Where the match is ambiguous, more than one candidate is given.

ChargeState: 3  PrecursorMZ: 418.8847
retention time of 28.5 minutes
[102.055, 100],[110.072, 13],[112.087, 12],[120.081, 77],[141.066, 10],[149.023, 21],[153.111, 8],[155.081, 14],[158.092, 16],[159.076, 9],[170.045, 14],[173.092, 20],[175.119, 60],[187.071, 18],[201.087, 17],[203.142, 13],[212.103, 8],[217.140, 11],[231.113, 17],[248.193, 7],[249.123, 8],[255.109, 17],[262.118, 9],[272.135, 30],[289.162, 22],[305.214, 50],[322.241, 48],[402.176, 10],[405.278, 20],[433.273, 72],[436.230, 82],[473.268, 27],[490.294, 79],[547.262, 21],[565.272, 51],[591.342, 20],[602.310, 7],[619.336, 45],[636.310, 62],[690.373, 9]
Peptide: (tmtpro)-QGEAEFNR (prob. 99%)
Formula: C47[13C]7H84N14[15N]2O18 | Error: -0.2 ppm | From protein: Alpha-actinin-4 (ACTN4, O43707) | Position in protein: 806-813 | Taxon: Homo sapiens | Observed mass: 1253.632 Da | Residues whose order the peaks leave open: none
Labelled peaks:
y1: 175.119
y2: 289.162
y3: 436.230
y4: 565.272
y5: 636.310
b1: 433.273
b2: 490.294
b3: 619.336
b4: 690.373
y1-NH3: 158.092
y2-NH3: 272.135
y4-H2O: 547.262
b2-NH3: 473.268
b3-NH3: 602.310
a1: 405.278
a3: 591.342
internal GE-CO: 159.076
internal EA-CO: 173.092
internal GE: 187.071
internal EA: 201.087
internal FN: 262.118
imm(E): 102.055
imm(R-NH3): 112.087
imm(F): 120.081
cleaved tag: 305.214

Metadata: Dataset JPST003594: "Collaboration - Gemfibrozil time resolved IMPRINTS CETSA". Organism of origin: Homo sapiens. The sample: strain: PC3; fraction: 18. The proteins were cleaved with trypsin. MS instrument: Q Exactive | fragmentation: HCD.